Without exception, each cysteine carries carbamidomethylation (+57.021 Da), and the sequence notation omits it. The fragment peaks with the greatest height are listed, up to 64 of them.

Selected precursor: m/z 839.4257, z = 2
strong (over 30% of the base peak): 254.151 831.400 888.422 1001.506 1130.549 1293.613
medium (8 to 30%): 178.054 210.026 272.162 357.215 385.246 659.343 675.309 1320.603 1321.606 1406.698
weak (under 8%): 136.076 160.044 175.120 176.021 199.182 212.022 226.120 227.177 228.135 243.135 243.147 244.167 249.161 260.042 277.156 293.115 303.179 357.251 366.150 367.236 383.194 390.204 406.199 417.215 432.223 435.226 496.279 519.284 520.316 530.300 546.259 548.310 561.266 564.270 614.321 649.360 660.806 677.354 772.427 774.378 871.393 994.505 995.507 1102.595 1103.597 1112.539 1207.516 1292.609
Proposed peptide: GTILYEIGGVNEEGAR [secure]
Mods: none; Calculated monoisotopic mass: 1676.8370 Da; Mass error: -0.1 ppm; Intensity explained: 77%; Bond coverage: 12 of 15; From protein: Large ribosomal subunit protein uL16 (rplP, A0A2C9CHS5); Residues: 101-116; Precursor neutral mass: 1676.837 Da; Termini: one end was not made by the enzyme; Residues the ladder does not order: G1-I3, G14-A15
Fragment ions:
ion	m/z
immonium Y	136.076
y1	175.120
IL-CO internal	199.182
IL internal	227.177
IGG internal	228.135
EI internal	243.135
a3	244.167
LY-CO internal	249.161
b3-H2O	254.151
b3	272.162
LY internal	277.156
YE internal	293.115
y3	303.179
a4	357.251
b4-H2O	367.236
b4	385.246
LYE internal	406.199
y4	432.223
ILYE internal	519.284
a5	520.316
b5-H2O	530.300
b5	548.310
y5	561.266
a6	649.360
b6-H2O	659.343
y6	675.309
b6	677.354
b7-H2O	772.427
y7	774.378
y8	831.400
y9-NH3	871.393
y9	888.422
y10	1001.506
y11-H2O	1112.539
y11	1130.549
y12	1293.613
y13	1406.698

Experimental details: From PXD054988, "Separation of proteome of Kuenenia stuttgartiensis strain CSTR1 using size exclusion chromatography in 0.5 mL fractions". Derived from Candidatus Kuenenia stuttgartensis. Sample conditions: run type: fraction series; strain: CSTR1; material: cell extract; extract: size exclusion fraction F3 (0.5 mL); fraction: F3. Digestion enzyme: trypsin. How were the spectra acquired? On Orbitrap Fusion, using HCD.